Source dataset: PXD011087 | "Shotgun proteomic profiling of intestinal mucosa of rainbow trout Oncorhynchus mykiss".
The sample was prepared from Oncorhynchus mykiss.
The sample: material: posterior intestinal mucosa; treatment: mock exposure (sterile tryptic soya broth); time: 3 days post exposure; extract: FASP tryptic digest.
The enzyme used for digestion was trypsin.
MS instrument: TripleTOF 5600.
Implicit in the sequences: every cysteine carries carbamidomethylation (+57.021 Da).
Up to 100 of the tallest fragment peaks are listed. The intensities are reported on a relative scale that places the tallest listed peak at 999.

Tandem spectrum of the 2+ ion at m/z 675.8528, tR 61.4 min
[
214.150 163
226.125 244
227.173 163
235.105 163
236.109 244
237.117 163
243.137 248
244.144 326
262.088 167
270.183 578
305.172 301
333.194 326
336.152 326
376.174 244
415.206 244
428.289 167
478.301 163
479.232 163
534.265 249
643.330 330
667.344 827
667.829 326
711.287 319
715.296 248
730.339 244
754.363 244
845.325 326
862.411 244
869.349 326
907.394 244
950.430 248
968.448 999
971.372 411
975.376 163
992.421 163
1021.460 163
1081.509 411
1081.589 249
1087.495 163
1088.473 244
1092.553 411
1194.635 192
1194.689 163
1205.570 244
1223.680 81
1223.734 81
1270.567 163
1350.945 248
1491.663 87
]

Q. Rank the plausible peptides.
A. {"GVILVDYGSNWK": "98%"}

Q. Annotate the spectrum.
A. 968.45 y8; 667.34 prec-NH3²⁺; 270.18 b3; 333.19 y2; 534.27 y4; 950.43 y8-H2O; 754.36 y6; 1194.64 y10

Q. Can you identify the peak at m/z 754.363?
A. m/z 754.363 is y6: the last 6 residues (YGSNWK), charge 1+.

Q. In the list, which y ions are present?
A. y2, y4, y6, y8 and y10.